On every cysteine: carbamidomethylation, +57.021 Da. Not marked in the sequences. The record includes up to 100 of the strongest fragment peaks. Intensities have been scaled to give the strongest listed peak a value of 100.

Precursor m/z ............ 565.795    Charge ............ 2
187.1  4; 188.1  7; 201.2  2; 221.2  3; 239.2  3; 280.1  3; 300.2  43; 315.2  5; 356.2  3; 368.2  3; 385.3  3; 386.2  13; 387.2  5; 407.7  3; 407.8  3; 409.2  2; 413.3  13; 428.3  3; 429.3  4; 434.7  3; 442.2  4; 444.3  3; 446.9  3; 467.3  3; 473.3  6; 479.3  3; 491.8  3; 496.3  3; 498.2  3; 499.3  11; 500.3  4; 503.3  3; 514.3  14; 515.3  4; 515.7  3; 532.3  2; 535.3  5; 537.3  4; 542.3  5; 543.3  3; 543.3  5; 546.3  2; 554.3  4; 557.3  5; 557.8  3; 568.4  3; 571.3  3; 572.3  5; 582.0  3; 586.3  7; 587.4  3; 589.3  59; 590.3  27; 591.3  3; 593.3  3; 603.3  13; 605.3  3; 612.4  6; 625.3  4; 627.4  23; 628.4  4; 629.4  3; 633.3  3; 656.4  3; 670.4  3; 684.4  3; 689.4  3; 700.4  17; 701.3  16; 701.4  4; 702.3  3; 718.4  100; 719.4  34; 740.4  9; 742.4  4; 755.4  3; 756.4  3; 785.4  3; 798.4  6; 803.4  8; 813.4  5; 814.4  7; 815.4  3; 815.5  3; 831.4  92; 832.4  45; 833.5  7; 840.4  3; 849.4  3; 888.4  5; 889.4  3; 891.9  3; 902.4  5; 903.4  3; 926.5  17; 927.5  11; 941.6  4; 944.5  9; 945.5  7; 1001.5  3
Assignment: DALLEGKAQW
How sure: 99%
Next best: n/a
Calculated mass: 1129.5768 Da
Bonds covered: 7 of 9
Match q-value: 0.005
Precursor neutral mass: 1129.575 Da
Order not shown by the fragments: D1-A2, K7-A8
Peak labels: y6 at 718.4, y7 at 831.4, y5 at 589.3, y7 iso1 at 832.4, b3 at 300.2, y6 iso1 at 719.4, y5 iso1 at 590.3, b9 at 926.5, y6-H2O at 700.4, y4-H2O or a5 at 514.3, b4 at 413.3, y3-H2O at 386.2, y9-H2O++ at 499.3, y8 at 944.5, y7-NH3 at 814.4, y8 iso1 at 945.5, b8 at 798.4, y5-NH3 at 572.3, y2-H2O at 315.2, y7-H2O at 813.4, b5 at 542.3, a4 at 385.3, y7-NH3 iso1 at 815.4, y4 at 532.3

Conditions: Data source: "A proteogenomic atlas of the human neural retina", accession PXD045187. Organism(s): Homo sapiens. Protease used: chymotrypsin. For these measurements the instrument was timsTOF Pro 2. Fragment tolerance: 0.5 m/z.